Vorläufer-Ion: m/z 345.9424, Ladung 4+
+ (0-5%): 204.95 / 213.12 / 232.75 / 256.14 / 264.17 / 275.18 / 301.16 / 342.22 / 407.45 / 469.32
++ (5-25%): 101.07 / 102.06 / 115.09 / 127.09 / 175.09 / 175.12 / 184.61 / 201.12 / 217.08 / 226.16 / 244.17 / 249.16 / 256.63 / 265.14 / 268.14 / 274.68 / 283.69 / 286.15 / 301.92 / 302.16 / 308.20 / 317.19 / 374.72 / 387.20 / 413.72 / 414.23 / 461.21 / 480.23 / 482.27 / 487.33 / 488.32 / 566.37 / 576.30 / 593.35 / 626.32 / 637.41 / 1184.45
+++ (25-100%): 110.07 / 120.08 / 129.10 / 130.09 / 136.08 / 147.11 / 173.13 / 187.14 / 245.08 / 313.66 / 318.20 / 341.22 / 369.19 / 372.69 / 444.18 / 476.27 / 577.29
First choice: ERTLDEAPKPPK (99%)
PTMs: none
Error: -0.3 ppm
Explained intensity: 36%
Bonds covered: 8 of 11
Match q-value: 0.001
Protein's organism: Mus musculus
Precursor neutral mass: 1379.740 Da
Order taken from the database: E1-R2, L4-E6
Explained peaks: 102.06 -> a1, 129.10 -> y1-H2O, 130.09 -> y1-NH3, 147.11 -> y1, 226.16 -> y2-H2O, 244.17 -> y2, 268.14 -> b2-H2O, 275.18 -> y5-NH3^2, 283.69 -> y5^2, 286.15 -> b2, 341.22 -> y3, 369.19 -> b3-H2O, 374.72 -> y7-H2O^2, 387.20 -> b3, 469.32 -> y4, 482.27 -> b4-H2O, 566.37 -> y5, 637.41 -> y6

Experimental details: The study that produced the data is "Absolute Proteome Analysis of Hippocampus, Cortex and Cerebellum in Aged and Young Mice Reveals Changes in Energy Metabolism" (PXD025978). Sample organism: Mus musculus. Conditions of this sample: strain: C57BL/10J; extract: SDS lysate, MED FASP LysC and trypsin digest. Protein digestion was performed with trypsin. MS2 spectra: HCD, acquired on Q Exactive HF.